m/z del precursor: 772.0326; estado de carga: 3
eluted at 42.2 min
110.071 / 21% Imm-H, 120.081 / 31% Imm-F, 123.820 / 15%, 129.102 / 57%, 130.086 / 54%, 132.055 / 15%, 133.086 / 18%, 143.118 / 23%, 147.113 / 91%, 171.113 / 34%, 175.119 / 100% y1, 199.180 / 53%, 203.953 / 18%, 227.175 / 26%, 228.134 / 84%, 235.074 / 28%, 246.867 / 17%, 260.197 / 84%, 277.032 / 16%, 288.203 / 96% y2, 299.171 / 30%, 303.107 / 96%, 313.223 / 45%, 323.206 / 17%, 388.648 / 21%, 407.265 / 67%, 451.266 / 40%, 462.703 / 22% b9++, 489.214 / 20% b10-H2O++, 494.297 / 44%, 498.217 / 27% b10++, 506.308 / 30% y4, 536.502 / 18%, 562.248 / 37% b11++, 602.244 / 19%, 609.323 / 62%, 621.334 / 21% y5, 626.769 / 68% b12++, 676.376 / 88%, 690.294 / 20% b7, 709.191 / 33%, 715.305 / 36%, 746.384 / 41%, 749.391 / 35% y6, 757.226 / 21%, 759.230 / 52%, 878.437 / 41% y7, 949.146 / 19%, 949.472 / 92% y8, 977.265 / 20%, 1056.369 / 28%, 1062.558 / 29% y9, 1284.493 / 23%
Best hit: ATGHGEHFSAQELAEQDAFLR
Probability correct: 0.99
Modifications: none
Error: -0.6 ppm
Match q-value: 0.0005
Organism: Homo sapiens
Precursor neutral mass: 2313.076 Da
Stretches of unproven order: A1-H7, F8-S9, A18-F19

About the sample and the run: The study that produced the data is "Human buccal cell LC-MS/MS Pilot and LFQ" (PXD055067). Species sampled: Homo sapiens. Sample details: material: buccal epithelial cells; clinical group: schizophrenia. The enzyme used for digestion was trypsin. Instrument: Q Exactive HF-X, HCD.